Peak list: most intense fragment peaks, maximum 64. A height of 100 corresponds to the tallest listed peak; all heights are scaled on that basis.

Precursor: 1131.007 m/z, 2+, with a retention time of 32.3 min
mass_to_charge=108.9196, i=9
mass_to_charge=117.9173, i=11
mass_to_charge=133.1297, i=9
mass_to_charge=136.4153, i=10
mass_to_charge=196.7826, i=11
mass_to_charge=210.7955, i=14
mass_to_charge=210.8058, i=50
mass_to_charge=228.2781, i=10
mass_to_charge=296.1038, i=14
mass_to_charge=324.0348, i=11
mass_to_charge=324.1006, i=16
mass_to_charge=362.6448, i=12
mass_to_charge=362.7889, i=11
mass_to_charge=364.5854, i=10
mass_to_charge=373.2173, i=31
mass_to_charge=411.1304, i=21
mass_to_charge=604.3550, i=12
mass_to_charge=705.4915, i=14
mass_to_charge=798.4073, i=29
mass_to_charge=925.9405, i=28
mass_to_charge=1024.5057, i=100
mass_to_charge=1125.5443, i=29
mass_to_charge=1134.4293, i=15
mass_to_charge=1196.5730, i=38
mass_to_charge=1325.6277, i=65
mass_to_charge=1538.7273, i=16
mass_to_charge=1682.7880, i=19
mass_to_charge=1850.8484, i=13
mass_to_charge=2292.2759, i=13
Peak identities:
| m/z | ion |
|---|---|
| 1024.5057 | y9 |
| 1325.6277 | y12 |
| 1196.5730 | y11 |
| 373.2173 | y3 |
| 1125.5443 | y10 |
| 798.4073 | y7 |
| 925.9405 | y18++ |
| 411.1304 | b3 |
| 1682.7880 | y16 |
| 324.1006 | b2 |
| 1538.7273 | y14 |
| 296.1038 | a2 |
Ranked matches:
#1 C(+57.02)YSPAGSNVEATPEPQAEPTR [0.99]
Calculated mass: 2260.0066 Da; Explained intensity: 63%; Cleavages seen: 10 of 20

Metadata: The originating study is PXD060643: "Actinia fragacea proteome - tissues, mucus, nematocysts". Species sampled: Actinia fragacea. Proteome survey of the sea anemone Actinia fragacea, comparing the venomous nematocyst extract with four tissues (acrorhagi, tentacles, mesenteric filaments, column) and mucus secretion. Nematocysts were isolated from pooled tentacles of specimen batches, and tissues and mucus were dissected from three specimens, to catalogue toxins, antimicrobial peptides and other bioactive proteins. The sample: extract: SDT buffer protein extract, trypsin digest. Enzyme used for proteolysis: trypsin. The spectra were recorded on Q Exactive HF.